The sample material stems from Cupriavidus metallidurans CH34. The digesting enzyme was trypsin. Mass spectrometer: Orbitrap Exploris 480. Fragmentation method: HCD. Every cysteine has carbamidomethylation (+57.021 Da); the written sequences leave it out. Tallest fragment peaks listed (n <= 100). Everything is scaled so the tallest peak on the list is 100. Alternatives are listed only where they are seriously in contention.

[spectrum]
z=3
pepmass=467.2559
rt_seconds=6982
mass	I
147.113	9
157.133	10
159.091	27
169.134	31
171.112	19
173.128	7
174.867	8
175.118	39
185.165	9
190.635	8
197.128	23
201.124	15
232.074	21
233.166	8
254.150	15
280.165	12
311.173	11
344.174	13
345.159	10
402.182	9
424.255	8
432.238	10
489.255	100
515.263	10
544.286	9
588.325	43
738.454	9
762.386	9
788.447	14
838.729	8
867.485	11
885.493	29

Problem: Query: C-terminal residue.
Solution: Arginine, i.e. R.

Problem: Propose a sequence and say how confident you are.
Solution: AVACLPSLVGAWR [99%]

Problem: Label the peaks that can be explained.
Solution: y1 175.118 | y3 432.238 | y4 489.255 | y5 588.325 | y7 788.447 | y8 885.493 | b2 171.112 | b4 402.182 | b5 515.263 | y2-NH3 344.174 | y8-H2O 867.485 | internal-SL-CO 173.128 | internal-SL 201.124 | internal-AC 232.074 | internal-ACL 345.159 | W immonium 159.091

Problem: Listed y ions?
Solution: y1, y3, y4, y5, y7 and y8.